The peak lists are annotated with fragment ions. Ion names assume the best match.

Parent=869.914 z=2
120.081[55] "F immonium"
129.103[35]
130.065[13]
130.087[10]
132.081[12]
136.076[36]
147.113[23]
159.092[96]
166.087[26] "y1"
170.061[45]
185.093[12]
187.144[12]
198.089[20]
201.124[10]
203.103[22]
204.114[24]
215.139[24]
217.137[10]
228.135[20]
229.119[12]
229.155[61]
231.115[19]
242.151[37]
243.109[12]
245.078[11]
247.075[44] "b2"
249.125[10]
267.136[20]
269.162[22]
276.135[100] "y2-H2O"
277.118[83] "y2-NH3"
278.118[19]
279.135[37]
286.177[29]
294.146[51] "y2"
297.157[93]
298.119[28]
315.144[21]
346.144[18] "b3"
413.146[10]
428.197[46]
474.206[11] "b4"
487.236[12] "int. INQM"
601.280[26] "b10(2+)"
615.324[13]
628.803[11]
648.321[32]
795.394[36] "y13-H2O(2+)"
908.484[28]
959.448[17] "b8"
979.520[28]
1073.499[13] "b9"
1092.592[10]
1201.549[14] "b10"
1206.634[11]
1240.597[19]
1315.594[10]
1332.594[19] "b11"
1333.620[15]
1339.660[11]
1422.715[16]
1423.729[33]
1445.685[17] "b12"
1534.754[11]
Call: MDVQDEKINQMIQF
How sure: very strong
Elemental formula: C74H119N19O25S2; Calculated mass: 1737.8066 Da; Organism: Nematostella vectensis; Observed mass: 1737.813 Da; Peptide ends: one end was not made by the enzyme; Residues whose order the peaks leave open: M1-D2, D5-I8

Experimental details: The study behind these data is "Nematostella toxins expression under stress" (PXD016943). The sample was sourced from Nematostella vectensis. Conditions of this sample: material: whole polyps (3 females pooled); strain: North Carolina population; treatment: control (20 °C, normal conditions). The proteins had been digested by trypsin. MS instrument: Q Exactive | fragmentation: HCD.